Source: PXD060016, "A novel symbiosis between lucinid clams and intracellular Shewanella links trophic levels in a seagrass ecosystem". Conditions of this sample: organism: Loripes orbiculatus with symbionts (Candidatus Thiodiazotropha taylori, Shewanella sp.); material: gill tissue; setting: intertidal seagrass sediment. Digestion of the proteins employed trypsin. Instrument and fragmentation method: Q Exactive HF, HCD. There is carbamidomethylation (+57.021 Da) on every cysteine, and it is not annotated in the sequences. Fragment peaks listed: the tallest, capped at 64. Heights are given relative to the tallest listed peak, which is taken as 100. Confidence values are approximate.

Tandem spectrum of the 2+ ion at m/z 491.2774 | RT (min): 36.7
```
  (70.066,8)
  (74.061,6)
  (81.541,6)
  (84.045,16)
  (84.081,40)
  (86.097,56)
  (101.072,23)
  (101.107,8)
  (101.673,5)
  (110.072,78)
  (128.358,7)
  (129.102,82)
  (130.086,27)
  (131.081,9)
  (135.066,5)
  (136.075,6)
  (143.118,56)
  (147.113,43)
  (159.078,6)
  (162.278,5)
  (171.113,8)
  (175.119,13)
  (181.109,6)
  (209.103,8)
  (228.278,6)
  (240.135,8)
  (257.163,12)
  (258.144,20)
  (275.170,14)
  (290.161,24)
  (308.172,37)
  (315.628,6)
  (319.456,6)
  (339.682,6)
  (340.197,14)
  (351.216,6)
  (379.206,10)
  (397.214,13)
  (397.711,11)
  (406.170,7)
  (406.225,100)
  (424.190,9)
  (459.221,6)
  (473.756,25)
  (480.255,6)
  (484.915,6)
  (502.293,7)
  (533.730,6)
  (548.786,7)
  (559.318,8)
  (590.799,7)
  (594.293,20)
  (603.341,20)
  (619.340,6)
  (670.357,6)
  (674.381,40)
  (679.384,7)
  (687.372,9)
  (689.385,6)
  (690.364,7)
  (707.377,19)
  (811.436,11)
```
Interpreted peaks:
147.113  y1 +K
275.170  y2 +Q
502.293  y4 +NI
603.341  y5 +T
674.381  y6 +A
811.436  y7 +H
406.225  y7(2+)
171.113  b2 +GL
308.172  b3 +H
379.206  b4 +A
480.255  b5 +T
594.293  b6 +N
707.377  b7 +I
129.102  y1-18
130.086  y1-17
258.144  y2-17
397.214  y7-18(2+)
397.711  y7-17(2+)
290.161  b3-18
689.385  b7-18
690.364  b7-17
143.118  a2
679.384  a7
181.109  internal HA-28
209.103  internal HA
424.190  internal HATN
74.061  immonium T
84.045  immonium Q-17
84.081  immonium K-17
86.097  immonium L/I
101.072  immonium Q
101.107  immonium K
110.072  immonium H
Plausible peptides:
#1 GLHATNIQK, probability 99%
Mods: none | Elemental formula: C42H72N14O13 | Precursor mass error: -0.1 ppm | Cleavages seen: 7 of 8 | Observed mass: 980.540 Da